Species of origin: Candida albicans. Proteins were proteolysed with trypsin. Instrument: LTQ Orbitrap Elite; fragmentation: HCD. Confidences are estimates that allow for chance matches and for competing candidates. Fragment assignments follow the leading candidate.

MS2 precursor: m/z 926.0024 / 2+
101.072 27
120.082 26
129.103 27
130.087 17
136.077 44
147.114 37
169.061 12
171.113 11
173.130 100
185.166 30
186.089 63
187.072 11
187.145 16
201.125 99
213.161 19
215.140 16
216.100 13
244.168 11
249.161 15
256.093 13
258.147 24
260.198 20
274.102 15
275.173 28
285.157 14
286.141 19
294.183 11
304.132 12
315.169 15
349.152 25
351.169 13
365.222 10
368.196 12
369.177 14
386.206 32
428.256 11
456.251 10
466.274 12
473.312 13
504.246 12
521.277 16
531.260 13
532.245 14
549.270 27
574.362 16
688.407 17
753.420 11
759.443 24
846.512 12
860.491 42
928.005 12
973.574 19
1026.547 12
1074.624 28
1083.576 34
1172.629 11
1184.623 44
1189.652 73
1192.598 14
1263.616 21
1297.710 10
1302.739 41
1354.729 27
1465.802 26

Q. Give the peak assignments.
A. [(101.072, "imm Q"), (129.103, "y1-H2O"), (130.087, "y1-NH3"), (136.077, "imm Y"), (147.114, "y1"), (171.113, "int LG"), (173.130, "a2"), (185.166, "int VI-CO"), (186.089, "int GQ"), (187.145, "int TL-CO"), (201.125, "b2"), (213.161, "int VI"), (215.140, "int TL"), (216.100, "int NT"), (258.147, "b3"), (260.198, "y2"), (315.169, "int TNV"), (349.152, "int GQY"), (368.196, "b4-H2O"), (369.177, "b4-NH3"), (386.206, "b4"), (428.256, "int TNVI"), (473.312, "y4"), (521.277, "a5"), (531.260, "b5-H2O"), (532.245, "b5-NH3"), (549.270, "b5"), (574.362, "y5"), (688.407, "y6"), (759.443, "y7"), (860.491, "y8"), (973.574, "y9"), (1074.624, "y10"), (1172.629, "y11-NH3"), (1189.652, "y11"), (1302.739, "y12"), (1465.802, "y13")]

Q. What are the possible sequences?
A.
1. SLGQYIDTLTANTNVIK, 99%

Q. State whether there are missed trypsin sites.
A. No missed sites.

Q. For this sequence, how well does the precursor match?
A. The error is +6.3 ppm relative to the theoretical m/z of 925.9965.